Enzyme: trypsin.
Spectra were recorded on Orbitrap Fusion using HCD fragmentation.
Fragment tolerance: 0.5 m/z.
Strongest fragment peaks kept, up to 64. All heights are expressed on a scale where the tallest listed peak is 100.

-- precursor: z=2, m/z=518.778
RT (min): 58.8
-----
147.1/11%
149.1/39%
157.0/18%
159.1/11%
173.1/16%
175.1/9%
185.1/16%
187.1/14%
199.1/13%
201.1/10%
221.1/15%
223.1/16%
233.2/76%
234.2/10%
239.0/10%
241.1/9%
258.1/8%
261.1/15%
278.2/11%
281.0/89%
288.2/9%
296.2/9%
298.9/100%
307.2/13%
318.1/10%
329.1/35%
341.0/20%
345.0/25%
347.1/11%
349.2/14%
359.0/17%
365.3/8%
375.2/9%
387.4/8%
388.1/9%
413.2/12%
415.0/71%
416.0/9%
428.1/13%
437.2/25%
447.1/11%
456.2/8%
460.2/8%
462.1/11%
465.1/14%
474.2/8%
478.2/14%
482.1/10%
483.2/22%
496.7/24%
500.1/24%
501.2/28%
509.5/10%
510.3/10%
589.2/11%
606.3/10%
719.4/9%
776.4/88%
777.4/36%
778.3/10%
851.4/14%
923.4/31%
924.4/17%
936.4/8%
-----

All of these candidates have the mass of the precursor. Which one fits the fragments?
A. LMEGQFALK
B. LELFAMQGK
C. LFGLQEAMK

C
b and y ions that find a matching peak: 6 for A, 4 for B and 11 for C.

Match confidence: very strong, 99%
Matched peaks:
m/z 147.1: y1 +K
m/z 278.2: y2 +M
m/z 349.2: y3 +A
m/z 478.2: y4 +E
m/z 606.3: y5 +Q
m/z 719.4: y6 +L
m/z 776.4: y7 +G
m/z 923.4: y8 +F
m/z 261.1: b2 +LF
m/z 318.1: b3 +G
m/z 460.2: y4-H2O
m/z 413.2: b4-H2O
m/z 233.2: a2
m/z 777.4: y7 isotope
m/z 924.4: y8 isotope